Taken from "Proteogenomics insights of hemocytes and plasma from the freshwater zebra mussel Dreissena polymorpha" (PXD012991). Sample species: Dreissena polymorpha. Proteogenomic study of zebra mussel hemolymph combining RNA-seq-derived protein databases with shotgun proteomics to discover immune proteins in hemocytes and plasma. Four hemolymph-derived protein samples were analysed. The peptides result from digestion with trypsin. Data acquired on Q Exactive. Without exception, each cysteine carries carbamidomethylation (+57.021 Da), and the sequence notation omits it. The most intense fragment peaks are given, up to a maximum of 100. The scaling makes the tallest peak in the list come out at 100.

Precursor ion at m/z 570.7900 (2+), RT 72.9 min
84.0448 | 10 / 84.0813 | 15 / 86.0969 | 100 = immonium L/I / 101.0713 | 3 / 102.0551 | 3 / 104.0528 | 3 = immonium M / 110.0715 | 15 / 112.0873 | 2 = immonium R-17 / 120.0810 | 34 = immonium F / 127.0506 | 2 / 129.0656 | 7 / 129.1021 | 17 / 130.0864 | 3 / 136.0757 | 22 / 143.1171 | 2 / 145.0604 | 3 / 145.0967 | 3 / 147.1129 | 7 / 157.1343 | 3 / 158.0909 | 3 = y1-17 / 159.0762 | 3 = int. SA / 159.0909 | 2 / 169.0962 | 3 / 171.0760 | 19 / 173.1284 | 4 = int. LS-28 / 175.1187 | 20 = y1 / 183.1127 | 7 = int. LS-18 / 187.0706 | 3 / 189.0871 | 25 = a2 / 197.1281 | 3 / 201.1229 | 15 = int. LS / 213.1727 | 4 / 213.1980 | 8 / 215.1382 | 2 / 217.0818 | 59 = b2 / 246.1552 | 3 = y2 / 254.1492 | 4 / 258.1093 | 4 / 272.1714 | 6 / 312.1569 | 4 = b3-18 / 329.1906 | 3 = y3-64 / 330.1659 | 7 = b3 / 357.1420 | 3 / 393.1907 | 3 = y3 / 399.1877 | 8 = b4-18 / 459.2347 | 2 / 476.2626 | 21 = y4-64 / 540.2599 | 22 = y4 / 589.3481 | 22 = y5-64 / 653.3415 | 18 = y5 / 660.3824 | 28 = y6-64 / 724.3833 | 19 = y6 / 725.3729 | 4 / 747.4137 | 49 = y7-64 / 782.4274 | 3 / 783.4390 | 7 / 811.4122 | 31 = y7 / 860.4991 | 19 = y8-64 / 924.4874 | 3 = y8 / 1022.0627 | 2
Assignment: TDLSALFM[Oxidation]AR, probability 0.99
Chemical formula: C49H81N13O16S | Calculated mass: 1139.5645 Da | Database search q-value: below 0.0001 | Taxon: Dreissena polymorpha | Observed mass: 1139.565 Da | Residues whose order the peaks leave open: T1-D2